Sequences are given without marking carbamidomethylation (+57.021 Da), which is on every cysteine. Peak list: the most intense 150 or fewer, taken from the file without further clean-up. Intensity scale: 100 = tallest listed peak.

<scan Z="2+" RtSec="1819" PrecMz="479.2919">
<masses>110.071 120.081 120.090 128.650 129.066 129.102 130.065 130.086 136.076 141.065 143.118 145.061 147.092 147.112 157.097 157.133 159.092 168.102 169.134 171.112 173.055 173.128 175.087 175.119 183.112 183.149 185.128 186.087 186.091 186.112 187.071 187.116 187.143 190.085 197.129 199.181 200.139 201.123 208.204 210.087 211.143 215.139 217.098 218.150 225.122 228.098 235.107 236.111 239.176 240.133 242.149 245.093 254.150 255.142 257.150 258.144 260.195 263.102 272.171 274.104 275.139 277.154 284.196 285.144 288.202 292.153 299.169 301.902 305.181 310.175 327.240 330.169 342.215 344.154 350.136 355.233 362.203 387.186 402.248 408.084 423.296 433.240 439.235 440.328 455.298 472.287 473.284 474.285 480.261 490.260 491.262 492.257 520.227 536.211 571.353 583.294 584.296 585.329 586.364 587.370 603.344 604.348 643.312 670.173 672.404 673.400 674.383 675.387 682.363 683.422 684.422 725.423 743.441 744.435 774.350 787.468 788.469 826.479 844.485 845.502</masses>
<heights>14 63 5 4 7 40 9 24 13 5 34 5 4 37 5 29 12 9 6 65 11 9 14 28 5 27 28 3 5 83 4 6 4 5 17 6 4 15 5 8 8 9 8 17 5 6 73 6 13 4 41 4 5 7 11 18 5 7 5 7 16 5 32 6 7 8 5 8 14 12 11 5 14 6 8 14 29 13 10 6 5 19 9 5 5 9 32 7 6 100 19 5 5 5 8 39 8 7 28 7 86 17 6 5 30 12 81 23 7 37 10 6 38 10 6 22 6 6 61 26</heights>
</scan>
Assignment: IGLALGAGSAK (almost certain)
Precursor error: +3.9 ppm
Bond coverage: 10 of 10
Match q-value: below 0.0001
Precursor neutral mass: 956.569 Da
Peak annotations:
490.260	y6
603.344	y7
674.383	y8
171.112	b2
844.485	y10
242.149	internal GLA
129.102	y1-H2O
147.112	y1
143.118	a2
284.196	b3
362.203	y4
130.086	y1-NH3
675.387	y8 iso1
787.468	y9
433.240	y5
491.262	y6 iso1
218.150	y2
604.348	y7 iso1
201.123	y2-NH3
355.233	b4
305.181	y3
327.240	a4
585.329	y7-H2O
826.479	y10-H2O
788.469	y9 iso1
299.169	internal LGAG
200.139	y2-H2O
186.087	internal GAG

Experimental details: The digestion used trypsin. Acquisition details: instrument Q Exactive, fragmentation HCD.